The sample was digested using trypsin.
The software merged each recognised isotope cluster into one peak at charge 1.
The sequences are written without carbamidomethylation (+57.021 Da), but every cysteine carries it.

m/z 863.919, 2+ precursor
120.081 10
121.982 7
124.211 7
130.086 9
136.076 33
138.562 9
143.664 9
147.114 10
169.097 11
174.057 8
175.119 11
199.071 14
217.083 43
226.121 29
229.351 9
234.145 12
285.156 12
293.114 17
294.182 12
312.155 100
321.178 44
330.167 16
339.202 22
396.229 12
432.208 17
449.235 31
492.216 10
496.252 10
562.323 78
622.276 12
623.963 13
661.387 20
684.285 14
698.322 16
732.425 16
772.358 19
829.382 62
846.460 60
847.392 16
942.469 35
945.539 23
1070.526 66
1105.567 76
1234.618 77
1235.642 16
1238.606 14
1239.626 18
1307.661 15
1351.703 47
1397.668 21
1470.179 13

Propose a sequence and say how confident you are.
DTLYECVNAVLQSSK (prob. 99%)

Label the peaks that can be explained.
147.114 → y1
234.145 → y2
321.178 → y3
449.235 → y4
562.323 → y5
661.387 → y6
732.425 → y7
846.460 → y8
945.539 → y9
1105.567 → y10
1234.618 → y11
1397.668 → y12
217.083 → b2
330.167 → b3
622.276 → b5
130.086 → y1-NH3
432.208 → y4-NH3
199.071 → b2-H2O
312.155 → b3-H2O
285.156 → VNA internal
293.114 → YE internal
136.076 → Imm-Y

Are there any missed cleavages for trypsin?
Missed cleavages: none.

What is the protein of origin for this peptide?
Large ribosomal subunit protein uL1 (LOC113492909, A0A7E5VDT0, Trichoplusia ni), residues 8 to 22.

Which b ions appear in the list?
b2, b3 and b5.